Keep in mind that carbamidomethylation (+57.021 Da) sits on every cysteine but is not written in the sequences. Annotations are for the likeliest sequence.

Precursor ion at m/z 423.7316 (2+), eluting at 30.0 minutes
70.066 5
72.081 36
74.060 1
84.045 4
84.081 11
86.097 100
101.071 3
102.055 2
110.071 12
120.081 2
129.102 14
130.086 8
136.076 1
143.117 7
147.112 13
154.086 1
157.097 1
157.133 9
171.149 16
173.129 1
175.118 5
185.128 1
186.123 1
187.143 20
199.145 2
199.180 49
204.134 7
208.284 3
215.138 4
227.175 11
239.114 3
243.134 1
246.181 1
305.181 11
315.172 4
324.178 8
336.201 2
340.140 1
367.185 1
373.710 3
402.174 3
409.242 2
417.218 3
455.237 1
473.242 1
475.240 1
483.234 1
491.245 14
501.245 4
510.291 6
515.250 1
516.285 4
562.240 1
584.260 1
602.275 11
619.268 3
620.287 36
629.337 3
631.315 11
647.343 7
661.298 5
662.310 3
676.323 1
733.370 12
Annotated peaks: y1 +K = 147.112; y2 +G = 204.134; y3 +T = 305.181; y5 +GE = 491.245; y6 +E = 620.287; y7 +L = 733.370; y7^2 = 367.185; b2 +LL = 227.175; y1-H2O = 129.102; y1-NH3 = 130.086; y2-H2O = 186.123; y6-H2O = 602.275; a2 = 199.180; int LE-CO = 215.138; int LE = 243.134; immonium T = 74.060; immonium E-H2O = 84.045; immonium K-NH3 = 84.081; immonium L/I = 86.097; immonium E = 102.055
Rank 1: LLEGETGK (high, 99%)
Elemental formula: C36H63N9O14
Calculated monoisotopic mass: 845.4494 Da
Mass error: -0.9 ppm
Explained intensity: 60%
Bonds covered: 6 of 7
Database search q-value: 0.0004
Source protein: Chaperone protein ClpB (clpB, A0A9R0P8C6)
Species: Amycolatopsis mediterranei
Order not fixed by the main ion series: G4-E5

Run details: Material from Amycolatopsis mediterranei S699 was analysed. The sample: material: cells. Protease: trypsin. Data were collected on Q Exactive.